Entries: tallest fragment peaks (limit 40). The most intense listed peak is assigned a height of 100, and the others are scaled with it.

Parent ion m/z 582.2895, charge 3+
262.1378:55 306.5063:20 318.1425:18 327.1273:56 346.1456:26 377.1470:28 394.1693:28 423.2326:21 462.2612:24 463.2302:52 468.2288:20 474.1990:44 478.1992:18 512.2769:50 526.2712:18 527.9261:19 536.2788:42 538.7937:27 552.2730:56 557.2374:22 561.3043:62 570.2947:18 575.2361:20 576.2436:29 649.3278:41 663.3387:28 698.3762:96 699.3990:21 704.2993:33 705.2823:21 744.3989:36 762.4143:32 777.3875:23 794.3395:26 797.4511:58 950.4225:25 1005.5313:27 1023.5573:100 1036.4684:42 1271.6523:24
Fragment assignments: 262.1378 -> y2, 462.2612 -> y4, 698.3762 -> y6, 797.4511 -> y7, 1023.5573 -> y9, 512.2769 -> y9²⁺, 1271.6523 -> y11, 474.1990 -> b4, 1005.5313 -> y9-H2O, 704.2993 -> b6-H2O, 705.2823 -> b6-NH3, 327.1273 -> int(PND), 377.1470 -> int(NDF), 423.2326 -> int(VHVS), 463.2302 -> int(PEVH), 649.3278 -> int(PEVHVS)
Assignment: FPNDFTPEVHVSLDK (90%)
Formula: C80H117N19O25
Error: -0.1 ppm
Matched intensity: 52%
Cleavages seen: 6 of 14
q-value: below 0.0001

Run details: The digesting enzyme was trypsin. The measurements were made on timsTOF Pro.